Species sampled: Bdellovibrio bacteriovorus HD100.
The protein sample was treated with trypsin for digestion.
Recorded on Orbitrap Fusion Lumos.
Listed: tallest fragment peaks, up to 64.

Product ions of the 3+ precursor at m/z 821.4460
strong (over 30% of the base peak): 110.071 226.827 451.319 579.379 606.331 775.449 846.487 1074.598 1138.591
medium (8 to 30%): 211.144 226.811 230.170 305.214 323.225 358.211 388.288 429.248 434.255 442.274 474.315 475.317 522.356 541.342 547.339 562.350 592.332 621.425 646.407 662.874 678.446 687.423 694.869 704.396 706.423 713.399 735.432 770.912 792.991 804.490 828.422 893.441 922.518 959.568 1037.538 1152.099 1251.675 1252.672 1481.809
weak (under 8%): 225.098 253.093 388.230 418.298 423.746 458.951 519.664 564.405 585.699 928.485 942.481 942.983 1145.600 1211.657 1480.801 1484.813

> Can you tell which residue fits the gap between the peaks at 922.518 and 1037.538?
Subtraction gives 115.020, which matches the residue mass of aspartate (D) (115.027).

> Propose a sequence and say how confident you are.
#1 (+304.21)-ELVEALDHLTDDEVQK(+304.21)	99%

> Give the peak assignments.
451.319	y1
579.379	y2
678.446	y3
922.518	y5
1037.538	y6
1138.591	y7
1251.675	y8
694.869	y9^2
434.255	b1
547.339	b2
646.407	b3
775.449	b4
846.487	b5
959.568	b6
1074.598	b7
1211.657	b8
606.331	b8^2
662.874	b9^2
713.399	b10^2
770.912	b11^2
828.422	b12^2
942.481	b14^2
562.350	y2-NH3
704.396	b10-H2O^2
225.098	int(DH-CO)
253.093	int(DH)
110.071	H immonium
305.214	whole tag
942.983	b14^2 M+1
1252.672	y8 M+1

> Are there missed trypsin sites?
None present.

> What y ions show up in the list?
y1, y2, y3, y5, y6, y7, y8 and y9.